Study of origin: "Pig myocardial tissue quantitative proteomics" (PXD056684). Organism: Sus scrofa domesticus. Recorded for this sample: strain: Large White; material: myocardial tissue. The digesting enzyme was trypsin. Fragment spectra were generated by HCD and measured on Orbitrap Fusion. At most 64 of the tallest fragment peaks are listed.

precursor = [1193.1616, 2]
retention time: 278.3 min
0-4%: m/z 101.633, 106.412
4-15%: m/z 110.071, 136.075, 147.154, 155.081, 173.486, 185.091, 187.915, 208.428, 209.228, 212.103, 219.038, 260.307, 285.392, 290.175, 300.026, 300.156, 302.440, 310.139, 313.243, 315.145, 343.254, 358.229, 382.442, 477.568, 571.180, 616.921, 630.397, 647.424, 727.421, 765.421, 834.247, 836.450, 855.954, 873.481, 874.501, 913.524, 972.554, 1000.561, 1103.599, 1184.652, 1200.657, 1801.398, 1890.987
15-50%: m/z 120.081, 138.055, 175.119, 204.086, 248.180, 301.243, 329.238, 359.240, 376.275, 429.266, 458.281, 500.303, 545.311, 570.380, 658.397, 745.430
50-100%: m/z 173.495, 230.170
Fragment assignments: 230.170 = tag ion, 359.240 = y3, 545.311 = b3, 175.119 = y1, 458.281 = b2, 329.238 = b1, 301.243 = a1, 658.397 = b4, 745.430 = b5, 873.481 = b6, 727.421 = b5-H2O, 1200.657 = b9, 972.554 = b7, 1184.652 = parent-NH3^2, 630.397 = a4, 855.954 = y16-NH3^2, 300.156 = internal ADI
Sequences that fit:
- [+229.1629]-VESLSQVEVILQQSAADIAR [0.99]
Formula: C100[13C]4H178N27[15N]O35
Calculated monoisotopic mass: 2384.3114 Da
Share of listed intensity explained: 40%
Bond coverage: 10 of 19
Residues the ladder does not order: E8-V9, I10-D17, I18-A19